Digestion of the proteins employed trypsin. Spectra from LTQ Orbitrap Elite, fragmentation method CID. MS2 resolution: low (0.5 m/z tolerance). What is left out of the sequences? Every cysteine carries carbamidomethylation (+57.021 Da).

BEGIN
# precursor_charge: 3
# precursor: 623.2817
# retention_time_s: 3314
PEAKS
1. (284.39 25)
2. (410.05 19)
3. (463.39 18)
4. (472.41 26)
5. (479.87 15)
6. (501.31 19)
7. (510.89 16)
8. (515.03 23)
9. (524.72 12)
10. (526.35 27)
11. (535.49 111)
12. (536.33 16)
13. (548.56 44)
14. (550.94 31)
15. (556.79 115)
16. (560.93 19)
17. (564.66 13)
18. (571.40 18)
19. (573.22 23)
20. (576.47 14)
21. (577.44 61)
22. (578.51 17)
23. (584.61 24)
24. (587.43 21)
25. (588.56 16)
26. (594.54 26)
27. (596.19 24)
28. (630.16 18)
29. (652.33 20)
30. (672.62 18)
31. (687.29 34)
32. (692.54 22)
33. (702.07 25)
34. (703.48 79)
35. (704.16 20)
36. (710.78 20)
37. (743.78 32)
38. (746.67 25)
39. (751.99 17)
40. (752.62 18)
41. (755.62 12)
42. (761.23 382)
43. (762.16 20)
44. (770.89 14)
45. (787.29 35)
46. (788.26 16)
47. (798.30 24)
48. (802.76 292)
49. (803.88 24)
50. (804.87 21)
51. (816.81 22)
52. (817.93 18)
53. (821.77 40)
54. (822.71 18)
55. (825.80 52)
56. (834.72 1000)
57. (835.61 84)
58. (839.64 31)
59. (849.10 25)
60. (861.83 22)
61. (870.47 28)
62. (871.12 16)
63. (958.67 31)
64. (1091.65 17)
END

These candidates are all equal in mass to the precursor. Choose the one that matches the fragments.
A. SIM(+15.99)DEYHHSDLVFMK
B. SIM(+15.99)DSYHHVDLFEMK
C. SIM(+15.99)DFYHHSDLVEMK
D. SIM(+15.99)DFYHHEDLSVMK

D = SIM(+15.99)DFYHHEDLSVMK.

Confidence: 0.99
Identified fragments: {"y5": 577.44, "y6": 692.54, "y8": 958.67, "y9²⁺": 548.56, "y12²⁺": 761.23, "y13²⁺": 834.72, "y13³⁺": 556.79, "b12²⁺": 746.67, "y5 isotope": 578.51}